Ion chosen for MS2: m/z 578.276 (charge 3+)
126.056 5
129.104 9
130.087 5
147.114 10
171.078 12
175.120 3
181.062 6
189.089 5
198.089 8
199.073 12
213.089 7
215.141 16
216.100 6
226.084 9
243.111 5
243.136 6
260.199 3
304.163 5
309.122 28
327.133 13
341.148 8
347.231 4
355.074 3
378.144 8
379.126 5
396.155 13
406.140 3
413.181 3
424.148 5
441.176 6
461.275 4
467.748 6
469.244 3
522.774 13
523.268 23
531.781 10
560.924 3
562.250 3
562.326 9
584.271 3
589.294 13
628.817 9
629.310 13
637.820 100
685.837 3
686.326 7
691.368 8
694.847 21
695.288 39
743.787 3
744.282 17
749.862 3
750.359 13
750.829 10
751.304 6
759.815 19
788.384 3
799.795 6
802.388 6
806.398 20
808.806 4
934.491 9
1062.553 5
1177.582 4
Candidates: {"ESQNPDQKDETNSIK": "confident"}
Theoretical neutral mass: 1731.7911 Da; From protein: MAX gene-associated protein (MGA, Q8IWI9); Taxon: Homo sapiens; Order not shown by the fragments: S2-Q3
Fragment annotation:
  129.104 y1-H2O
  130.087 y1-NH3
  147.114 y1
  189.089 a2
  198.089 internal SQ-H2O
  199.073 b2-H2O
  213.089 internal PD
  216.100 internal SQ
  243.111 internal QN
  260.199 y2
  327.133 b3-H2O
  341.148 internal PDQ
  347.231 y3
  441.176 b4-H2O
  461.275 y4
  467.748 y8(2+)
  469.244 internal PDQK
  522.774 y9-H2O(2+)
  523.268 y9-NH3(2+)
  531.781 y9(2+)
  562.326 y5
  584.271 internal PDQKD
  589.294 y10(2+)
  628.817 y11-H2O(2+)
  629.310 y11-NH3(2+)
  637.820 y11(2+)
  685.837 y12-H2O(2+)
  686.326 y12-NH3(2+)
  691.368 y6
  694.847 y12(2+)
  749.862 y13-H2O(2+)
  750.359 y13-NH3(2+)
  788.384 y7-H2O
  802.388 y14(2+)
  806.398 y7
  934.491 y8
  1062.553 y9
  1177.582 y10

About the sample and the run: The sample material stems from Homo sapiens. Proteins were cut into peptides with trypsin. MS2 fragmentation method: HCD.